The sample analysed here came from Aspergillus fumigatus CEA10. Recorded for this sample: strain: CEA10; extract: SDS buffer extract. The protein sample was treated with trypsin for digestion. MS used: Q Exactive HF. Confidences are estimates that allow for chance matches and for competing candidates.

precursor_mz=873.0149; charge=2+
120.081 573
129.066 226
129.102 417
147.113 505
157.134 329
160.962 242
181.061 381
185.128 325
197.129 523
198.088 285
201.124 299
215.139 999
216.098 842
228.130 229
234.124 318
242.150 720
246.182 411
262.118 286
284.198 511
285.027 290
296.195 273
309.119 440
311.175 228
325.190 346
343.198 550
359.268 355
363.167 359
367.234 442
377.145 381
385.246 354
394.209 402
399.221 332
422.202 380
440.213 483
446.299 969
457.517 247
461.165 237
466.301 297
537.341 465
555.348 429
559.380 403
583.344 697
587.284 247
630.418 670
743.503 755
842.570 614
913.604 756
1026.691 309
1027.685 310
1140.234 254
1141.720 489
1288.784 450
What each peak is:
mz,ion
147.11,y1
246.18,y2
359.27,y3
446.30,y4
559.38,y5
630.42,y6
743.50,y7
842.57,y8
913.60,y9
1026.69,y10
1141.72,y11
1288.78,y12
129.07,b2
242.15,b3
343.20,b4
129.10,y1-H2O
325.19,b4-H2O
440.21,b5-NH3
587.28,b6-NH3
157.13,internal AI-CO
185.13,internal AI
197.13,internal IT-H2O
198.09,internal TN-H2O
201.12,internal LS
215.14,internal IT
216.10,internal TN
234.12,internal NF-CO
262.12,internal NF
284.20,internal LAV
363.17,internal TNF
377.15,internal NFD
385.25,internal LALS
399.22,internal DLAV
120.08,immonium F
Sequence: GAITNFDLAVLALSIVK
Conf.: very high
PTMs: none
Monoisotopic mass: 1744.0135 Da
Bond coverage: 15 of 16
Neutral mass: 1744.015 Da